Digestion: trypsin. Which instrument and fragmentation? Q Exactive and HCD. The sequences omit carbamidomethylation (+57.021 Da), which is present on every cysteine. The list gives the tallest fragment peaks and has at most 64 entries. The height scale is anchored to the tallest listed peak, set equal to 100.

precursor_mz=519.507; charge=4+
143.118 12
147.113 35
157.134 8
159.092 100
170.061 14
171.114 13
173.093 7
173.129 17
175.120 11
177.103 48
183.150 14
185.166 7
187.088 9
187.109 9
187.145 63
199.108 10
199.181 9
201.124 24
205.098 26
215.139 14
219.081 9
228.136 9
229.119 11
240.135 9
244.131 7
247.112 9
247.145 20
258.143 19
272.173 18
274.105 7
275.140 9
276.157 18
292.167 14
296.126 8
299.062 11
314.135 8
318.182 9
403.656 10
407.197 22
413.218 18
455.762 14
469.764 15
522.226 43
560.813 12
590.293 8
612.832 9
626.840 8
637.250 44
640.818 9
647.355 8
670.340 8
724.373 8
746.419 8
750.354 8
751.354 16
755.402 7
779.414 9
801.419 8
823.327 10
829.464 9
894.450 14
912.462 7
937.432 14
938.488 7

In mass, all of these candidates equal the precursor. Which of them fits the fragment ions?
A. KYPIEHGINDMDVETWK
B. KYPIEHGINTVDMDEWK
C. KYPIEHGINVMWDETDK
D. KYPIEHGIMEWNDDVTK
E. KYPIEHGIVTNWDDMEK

KYPIEHGIVTNWDDMEK (E).

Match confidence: 99%
Peak identities:
147.113  y1
159.092  Imm-W
258.143  y2-H2O
275.140  b2-NH3
276.157  y2
292.167  b2
403.656  y6-NH3++
407.197  y3
413.218  b7++
469.764  b8++
522.226  y4
560.813  b10-H2O++
626.840  b11++
637.250  y5
647.355  internal-PIEHGI
823.327  y6